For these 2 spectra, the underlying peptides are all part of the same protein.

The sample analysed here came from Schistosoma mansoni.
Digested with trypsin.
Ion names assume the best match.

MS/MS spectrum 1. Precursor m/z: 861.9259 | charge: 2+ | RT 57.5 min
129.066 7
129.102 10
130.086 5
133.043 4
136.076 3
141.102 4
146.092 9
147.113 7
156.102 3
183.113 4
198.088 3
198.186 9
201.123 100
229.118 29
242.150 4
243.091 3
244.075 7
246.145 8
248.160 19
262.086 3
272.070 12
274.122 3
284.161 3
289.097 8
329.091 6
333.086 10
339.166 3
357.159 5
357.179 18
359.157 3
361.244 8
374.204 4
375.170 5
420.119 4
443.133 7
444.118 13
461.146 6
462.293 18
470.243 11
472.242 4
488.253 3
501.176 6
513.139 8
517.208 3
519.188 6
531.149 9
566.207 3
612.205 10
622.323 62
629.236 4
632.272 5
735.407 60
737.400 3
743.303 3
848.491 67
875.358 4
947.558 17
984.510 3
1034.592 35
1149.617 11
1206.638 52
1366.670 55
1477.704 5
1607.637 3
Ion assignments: y1-H2O = 129.102; y1-NH3 = 130.086; imm(C(cam)) = 133.043; y1 = 147.113; a2 = 201.123; b2 = 229.118; int. IQ = 242.150; int. C(cam)T-H2O = 244.075; y2 = 248.160; int. C(cam)T = 262.086; int. IC(cam) = 274.122; int. QC(cam) = 289.097; int. C(cam)GD = 333.086; b3-H2O = 339.166; int. IC(cam)T-H2O = 357.159; b3 = 357.179; int. GDSV = 359.157; y3 = 361.244; int. IC(cam)T = 375.170; int. C(cam)GDS = 420.119; int. QC(cam)GD = 461.146; y4 = 462.293; int. IIC(cam)T = 488.253; b4 = 517.208; y5 = 622.323; y6 = 735.407; y7 = 848.491; b8 = 875.358; y8 = 947.558; y9 = 1034.592; y10 = 1149.617; y11 = 1206.638; y12 = 1366.670; y13-NH3 = 1477.704
Top candidate: DIQC(cam)GDSVIIC(cam)TITK [almost certain, 99%]

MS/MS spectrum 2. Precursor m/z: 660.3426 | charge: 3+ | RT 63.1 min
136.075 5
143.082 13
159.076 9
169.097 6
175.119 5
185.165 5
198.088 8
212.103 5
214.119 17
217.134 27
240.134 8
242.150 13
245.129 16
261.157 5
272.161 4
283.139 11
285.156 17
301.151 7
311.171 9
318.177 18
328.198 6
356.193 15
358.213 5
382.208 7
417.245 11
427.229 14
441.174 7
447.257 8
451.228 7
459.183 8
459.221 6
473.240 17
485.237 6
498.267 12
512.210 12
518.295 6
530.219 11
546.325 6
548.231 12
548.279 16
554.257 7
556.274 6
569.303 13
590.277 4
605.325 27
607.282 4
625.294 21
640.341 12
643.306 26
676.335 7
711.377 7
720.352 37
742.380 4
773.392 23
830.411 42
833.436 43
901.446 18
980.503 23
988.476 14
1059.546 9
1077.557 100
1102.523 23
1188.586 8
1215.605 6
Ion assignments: b2 = 159.076; b3-H2O = 198.088; int. PF-CO = 217.134; int. LQ = 242.150; int. PF = 245.129; y2 = 261.157; int. SAI = 272.161; y3-NH3 = 301.151; y3 = 318.177; int. PFL = 358.213; y4 = 417.245; b6-H2O = 459.183; int. PFLD = 473.240; y5 = 518.295; b7-H2O = 530.219; b7 = 548.231; y6 = 605.325; b8-H2O = 643.306; y7 = 720.352; y8 = 833.436; y9 = 980.503; y10-H2O = 1059.546; y10 = 1077.557; y11-NH3 = 1188.586
Top candidate: ASGSSSAILQPFLDSTVGNK [almost certain, 99%]

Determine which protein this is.
Proteasome subunit beta (G4VAQ6).

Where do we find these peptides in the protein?
ASGSSSAILQPFLDSTVGNK (137-156), DIQCGDSVIICTITK (185-199).

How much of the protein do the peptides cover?
Of 212 residues, they cover 35 (17%).